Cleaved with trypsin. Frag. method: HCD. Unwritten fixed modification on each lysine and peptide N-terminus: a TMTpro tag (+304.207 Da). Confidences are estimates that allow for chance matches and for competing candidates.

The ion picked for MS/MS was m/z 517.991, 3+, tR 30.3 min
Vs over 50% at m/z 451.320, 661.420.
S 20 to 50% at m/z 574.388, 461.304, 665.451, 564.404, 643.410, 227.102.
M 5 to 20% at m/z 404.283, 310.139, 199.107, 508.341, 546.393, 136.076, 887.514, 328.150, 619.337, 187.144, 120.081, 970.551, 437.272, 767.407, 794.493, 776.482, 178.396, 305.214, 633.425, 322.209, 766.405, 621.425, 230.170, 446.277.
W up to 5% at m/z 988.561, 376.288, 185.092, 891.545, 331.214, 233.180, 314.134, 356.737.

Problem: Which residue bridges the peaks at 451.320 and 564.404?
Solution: For a gap of 113.084, the match is leucine or isoleucine (L/I), with residue mass 113.084.

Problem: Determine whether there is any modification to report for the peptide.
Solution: Modifications to report: none.

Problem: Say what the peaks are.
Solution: y_1 451.320 | y_2 564.404 | y_3 665.451 | y_4 794.493 | y_5 891.545 | y_5++ 446.277 | b_1 404.283 | b_2 461.304 | b_3 574.388 | b_4 661.420 | b_6 887.514 | b_7 988.561 | y_4-H2O 776.482 | y_5-H2O++ 437.272 | b_4-H2O 643.410 | b_7-H2O 970.551 | a_1 376.288 | a_3 546.393 | a_4 633.425 | SP internal 185.092 | PE-CO internal 199.107 | PE internal 227.102 | PET-H2O internal 310.139 | SPE internal 314.134 | PET internal 328.150 | intact tag 305.214

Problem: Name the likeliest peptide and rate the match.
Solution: VGISPETIK 99%

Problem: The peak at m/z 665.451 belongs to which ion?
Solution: m/z 665.451 is assigned as y_3, that is, the last 3 residues (TIK), charge 1+.

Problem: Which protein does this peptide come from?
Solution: Riboflavin synthase (RIB5, P38145), residues 67 to 75.

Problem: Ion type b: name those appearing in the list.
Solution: b1, b2, b3, b4, b6 and b7.

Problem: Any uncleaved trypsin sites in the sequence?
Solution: No, none.